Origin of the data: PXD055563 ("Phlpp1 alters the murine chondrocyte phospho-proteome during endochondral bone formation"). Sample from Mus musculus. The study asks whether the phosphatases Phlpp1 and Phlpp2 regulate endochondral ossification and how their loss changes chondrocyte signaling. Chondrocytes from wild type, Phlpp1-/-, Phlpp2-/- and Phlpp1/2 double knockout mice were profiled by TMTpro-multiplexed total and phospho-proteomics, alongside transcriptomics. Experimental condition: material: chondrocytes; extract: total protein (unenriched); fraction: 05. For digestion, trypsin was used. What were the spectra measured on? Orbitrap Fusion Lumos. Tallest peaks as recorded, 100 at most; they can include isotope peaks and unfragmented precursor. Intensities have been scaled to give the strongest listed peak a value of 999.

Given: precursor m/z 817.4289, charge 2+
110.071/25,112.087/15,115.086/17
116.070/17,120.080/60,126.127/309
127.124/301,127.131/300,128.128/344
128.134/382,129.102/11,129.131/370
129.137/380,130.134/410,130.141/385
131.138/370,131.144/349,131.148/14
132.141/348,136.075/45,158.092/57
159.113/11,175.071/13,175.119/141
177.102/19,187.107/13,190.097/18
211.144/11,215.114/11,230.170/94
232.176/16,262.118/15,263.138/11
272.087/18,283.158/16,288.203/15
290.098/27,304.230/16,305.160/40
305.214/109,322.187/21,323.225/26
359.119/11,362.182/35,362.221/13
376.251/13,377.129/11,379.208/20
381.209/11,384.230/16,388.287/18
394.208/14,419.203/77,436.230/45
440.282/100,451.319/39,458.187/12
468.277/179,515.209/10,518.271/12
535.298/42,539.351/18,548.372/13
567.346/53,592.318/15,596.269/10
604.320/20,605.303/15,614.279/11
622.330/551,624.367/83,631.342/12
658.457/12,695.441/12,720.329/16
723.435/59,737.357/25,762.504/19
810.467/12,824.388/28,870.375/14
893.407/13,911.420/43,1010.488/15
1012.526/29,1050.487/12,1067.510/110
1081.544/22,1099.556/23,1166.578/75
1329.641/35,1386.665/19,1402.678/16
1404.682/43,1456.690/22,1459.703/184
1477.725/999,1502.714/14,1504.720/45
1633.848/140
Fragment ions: {"175.12": "y1 +R", "322.19": "y2 +F", "379.21": "y3 +G", "436.23": "y4 +G", "535.30": "y5 +V", "622.33": "y6 +S", "737.36": "y7 +D", "824.39": "y8 +S", "911.42": "y9 +S", "1010.49": "y10 +V", "1067.51": "y11 +G", "1166.58": "y12 +V", "468.28": "b1 +(tmtpro)-Y", "567.35": "b2 +V", "624.37": "b3 +G", "723.44": "b4 +V", "810.47": "b5 +S", "1012.53": "b7 +SD", "1099.56": "b8 +S", "158.09": "y1-NH3", "305.16": "y2-NH3", "362.18": "y3-NH3", "419.20": "y4-NH3", "518.27": "y5-NH3", "604.32": "y6-H2O", "605.30": "y6-NH3", "720.33": "y7-NH3", "893.41": "y9-H2O", "1050.49": "y11-NH3", "1081.54": "b8-H2O", "440.28": "a1", "539.35": "a2", "695.44": "a4", "1633.85": "parent", "159.11": "int(VS-CO)", "175.07": "int(SS)", "187.11": "int(VS)", "262.12": "int(GGF)", "272.09": "int(SSD-H2O)", "290.10": "int(SSD)", "377.13": "int(SSDS)", "112.09": "immonium R-NH3", "120.08": "immonium F", "136.08": "immonium Y", "305.21": "cleaved tag", "126.13": "reporter ion", "127.12": "reporter ion", "127.13": "reporter ion", "128.13": "reporter ion", "128.13": "reporter ion", "129.13": "reporter ion", "129.14": "reporter ion", "130.13": "reporter ion", "130.14": "reporter ion", "131.14": "reporter ion", "131.14": "reporter ion", "131.15": "reporter ion", "132.14": "reporter ion"}
Sequences that fit:
#1 (tmtpro)-YVGVSSDSVGGFR (confident)
Mods: a TMTpro tag on the N-terminus
Theoretical neutral mass: 1632.8432 Da
Error: +0.0 ppm
Matched intensity: 77%
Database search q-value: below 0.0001
From protein: Clathrin interactor 1 (Clint1, Q99KN9)
Protein positions: 167-179
Protein's organism: Mus musculus
Observed mass: 1632.843 Da